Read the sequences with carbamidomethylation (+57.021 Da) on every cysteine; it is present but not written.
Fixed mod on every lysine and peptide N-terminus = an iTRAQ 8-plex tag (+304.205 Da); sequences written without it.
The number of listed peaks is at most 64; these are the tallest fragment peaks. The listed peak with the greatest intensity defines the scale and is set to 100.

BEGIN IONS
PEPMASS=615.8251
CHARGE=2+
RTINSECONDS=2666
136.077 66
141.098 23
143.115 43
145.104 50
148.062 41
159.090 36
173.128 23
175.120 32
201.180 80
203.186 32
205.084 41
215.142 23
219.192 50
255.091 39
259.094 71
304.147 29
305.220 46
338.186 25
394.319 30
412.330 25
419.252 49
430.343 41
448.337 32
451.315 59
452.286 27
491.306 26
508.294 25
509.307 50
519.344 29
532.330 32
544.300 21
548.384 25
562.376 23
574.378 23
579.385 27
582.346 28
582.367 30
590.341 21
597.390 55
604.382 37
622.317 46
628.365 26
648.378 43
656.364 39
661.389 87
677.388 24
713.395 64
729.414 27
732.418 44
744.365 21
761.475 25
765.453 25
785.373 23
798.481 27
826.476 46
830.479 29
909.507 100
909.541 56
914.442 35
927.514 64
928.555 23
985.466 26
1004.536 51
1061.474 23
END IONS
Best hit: FGFGLTVGE
How sure: 99%
Formula: C51[13C]7H87N12[15N]O16
Monoisotopic mass: 1229.6599 Da
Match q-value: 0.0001
Species: Arachis hypogaea
Stretches of unproven order: none
Assigned peaks:
909.507 b6-H2O+
713.395 b4+
927.514 b6+
509.307 b2+
826.476 b5+
148.062 y1+
205.084 y2+
656.364 b3+
304.147 y3+
452.286 b1+
798.481 a5+
628.365 a3+

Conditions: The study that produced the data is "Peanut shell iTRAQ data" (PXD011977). The sample analysed here came from Arachis hypogaea. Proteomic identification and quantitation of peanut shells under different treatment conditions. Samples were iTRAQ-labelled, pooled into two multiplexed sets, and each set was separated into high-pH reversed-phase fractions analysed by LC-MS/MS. Sample details: run type: fraction series; material: shell; extract: high-pH reversed-phase peptide fraction; itraq channels: mixed treatment conditions. Proteins were subjected to digestion with trypsin. Spectra were acquired on TripleTOF 5600.